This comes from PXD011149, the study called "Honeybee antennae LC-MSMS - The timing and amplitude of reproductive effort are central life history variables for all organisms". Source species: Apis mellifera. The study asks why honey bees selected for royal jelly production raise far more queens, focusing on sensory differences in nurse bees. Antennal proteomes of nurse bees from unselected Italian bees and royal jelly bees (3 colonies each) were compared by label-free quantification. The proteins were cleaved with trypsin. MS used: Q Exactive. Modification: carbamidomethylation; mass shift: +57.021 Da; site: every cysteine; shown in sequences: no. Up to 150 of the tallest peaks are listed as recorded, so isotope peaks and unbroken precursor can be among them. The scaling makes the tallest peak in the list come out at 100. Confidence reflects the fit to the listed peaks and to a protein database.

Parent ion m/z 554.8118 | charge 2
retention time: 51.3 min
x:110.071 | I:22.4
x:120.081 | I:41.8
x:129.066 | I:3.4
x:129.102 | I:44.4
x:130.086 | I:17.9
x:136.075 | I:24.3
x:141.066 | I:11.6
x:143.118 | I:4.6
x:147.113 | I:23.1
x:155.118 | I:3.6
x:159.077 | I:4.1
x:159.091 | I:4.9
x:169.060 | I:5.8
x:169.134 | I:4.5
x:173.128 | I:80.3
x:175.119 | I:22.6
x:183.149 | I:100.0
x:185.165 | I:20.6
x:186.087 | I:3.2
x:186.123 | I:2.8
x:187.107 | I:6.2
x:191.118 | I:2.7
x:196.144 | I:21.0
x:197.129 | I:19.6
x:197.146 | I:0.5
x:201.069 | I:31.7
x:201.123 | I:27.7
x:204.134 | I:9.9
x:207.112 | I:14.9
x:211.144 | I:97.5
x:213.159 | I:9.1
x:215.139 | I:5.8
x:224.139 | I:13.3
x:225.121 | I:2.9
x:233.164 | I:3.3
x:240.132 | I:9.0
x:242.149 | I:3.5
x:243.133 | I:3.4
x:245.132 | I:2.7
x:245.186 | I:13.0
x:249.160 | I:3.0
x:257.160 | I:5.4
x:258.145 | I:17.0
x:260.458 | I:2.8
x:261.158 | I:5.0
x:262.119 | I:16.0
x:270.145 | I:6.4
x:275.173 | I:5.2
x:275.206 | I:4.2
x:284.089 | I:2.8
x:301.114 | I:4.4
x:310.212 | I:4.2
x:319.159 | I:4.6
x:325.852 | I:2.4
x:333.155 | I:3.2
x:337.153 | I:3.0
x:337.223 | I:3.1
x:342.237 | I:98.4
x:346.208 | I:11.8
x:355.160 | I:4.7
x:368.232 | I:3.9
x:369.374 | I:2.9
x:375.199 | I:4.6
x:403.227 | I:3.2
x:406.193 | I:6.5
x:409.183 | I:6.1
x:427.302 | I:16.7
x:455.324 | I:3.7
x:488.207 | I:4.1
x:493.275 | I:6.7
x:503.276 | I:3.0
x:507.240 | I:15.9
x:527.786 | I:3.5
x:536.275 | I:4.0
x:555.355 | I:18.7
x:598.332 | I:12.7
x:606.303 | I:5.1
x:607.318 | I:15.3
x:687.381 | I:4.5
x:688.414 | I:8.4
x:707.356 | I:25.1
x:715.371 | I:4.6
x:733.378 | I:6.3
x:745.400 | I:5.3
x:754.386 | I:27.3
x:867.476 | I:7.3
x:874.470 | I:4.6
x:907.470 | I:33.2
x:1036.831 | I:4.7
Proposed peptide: QLIFNFAQK
Confidence: almost certain, 99%
Molecular formula: C53H81N13O13
Monoisotopic mass: 1107.6077 Da
Error: +1.2 ppm
Share of listed intensity explained: 22%
Cleavages seen: 7 of 8
Source protein: Isovaleryl-CoA dehydrogenase, mitochondrial (LOC408288, A0A7M7GTY4)
Residues: 50-58
Organism: Apis mellifera
Observed mass: 1107.609 Da
Order not shown by the fragments: Q1-L2
Marked peaks:
147.113 y(1)
275.173 y(2)
346.208 y(3)
493.275 y(4)
607.318 y(5)
754.386 y(6)
867.476 y(7)
242.149 b(2)
129.102 y(1)-H2O
130.086 y(1)-NH3
257.160 y(2)-H2O
258.145 y(2)-NH3
224.139 b(2)-H2O
225.121 b(2)-NH3
337.223 b(3)-H2O
598.332 b(5)-H2O
745.400 b(6)-H2O
120.081 imm. F